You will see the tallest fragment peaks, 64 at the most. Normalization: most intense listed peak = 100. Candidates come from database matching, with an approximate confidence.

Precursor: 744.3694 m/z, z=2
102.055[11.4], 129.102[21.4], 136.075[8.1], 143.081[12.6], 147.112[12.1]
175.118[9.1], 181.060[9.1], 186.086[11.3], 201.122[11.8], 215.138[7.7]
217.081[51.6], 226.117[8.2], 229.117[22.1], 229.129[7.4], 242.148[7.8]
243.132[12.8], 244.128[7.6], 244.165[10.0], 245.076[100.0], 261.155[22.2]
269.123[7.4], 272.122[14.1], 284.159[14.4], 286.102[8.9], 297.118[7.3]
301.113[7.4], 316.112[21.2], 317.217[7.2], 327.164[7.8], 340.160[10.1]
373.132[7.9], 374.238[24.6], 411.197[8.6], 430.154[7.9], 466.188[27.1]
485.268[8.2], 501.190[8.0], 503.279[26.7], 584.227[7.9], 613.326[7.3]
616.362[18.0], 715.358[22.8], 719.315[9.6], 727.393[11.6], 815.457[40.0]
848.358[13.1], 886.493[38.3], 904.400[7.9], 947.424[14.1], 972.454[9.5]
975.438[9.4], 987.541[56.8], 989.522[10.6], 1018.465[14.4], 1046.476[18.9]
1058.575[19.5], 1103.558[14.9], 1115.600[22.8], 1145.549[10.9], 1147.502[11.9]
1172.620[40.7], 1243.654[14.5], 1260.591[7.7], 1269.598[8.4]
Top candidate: DEAGGATAAQLELNK
Match confidence: very strong, 99%
Formula: C61H102N18O25 | Monoisotopic mass: 1486.7264 Da | Precursor error: -1.4 ppm | Matched intensity: 63% | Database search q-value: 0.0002 | Order not fixed by the main ion series: D1-E2, A9-Q10
Identified fragments: 245.076 is b2; 987.541 is y9; 217.081 is a2; 1172.620 is y12; 815.457 is y7; 886.493 is y8; 503.279 is y4; 374.238 is y3; 1115.600 is y11; 261.155 is y2; 129.102 is y1-H2O; 316.112 is b3; 1058.575 is y10; 616.362 is y5; 1243.654 is y13; 243.132 is int. LE; 143.081 is int. AA; 147.112 is y1; 727.393 is y6-NH3; 102.055 is imm(E); 186.086 is int. AGG; 485.268 is y4-H2O; 501.190 is b6; 373.132 is b4; 430.154 is b5; 584.227 is b7-H2O; 242.148 is int. QL; 215.138 is int. LE-CO; 244.128 is y2-NH3; 613.326 is y13-H2O 2+

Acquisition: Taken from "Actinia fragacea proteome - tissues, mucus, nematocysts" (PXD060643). The origin of the sample is Actinia fragacea. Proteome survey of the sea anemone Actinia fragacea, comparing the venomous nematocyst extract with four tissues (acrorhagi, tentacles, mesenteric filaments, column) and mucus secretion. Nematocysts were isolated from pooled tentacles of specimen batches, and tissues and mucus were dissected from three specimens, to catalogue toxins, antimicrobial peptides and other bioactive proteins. Conditions of this sample: extract: SDT buffer protein extract, trypsin digest. Digestion of the proteins employed trypsin. MS used: Q Exactive HF.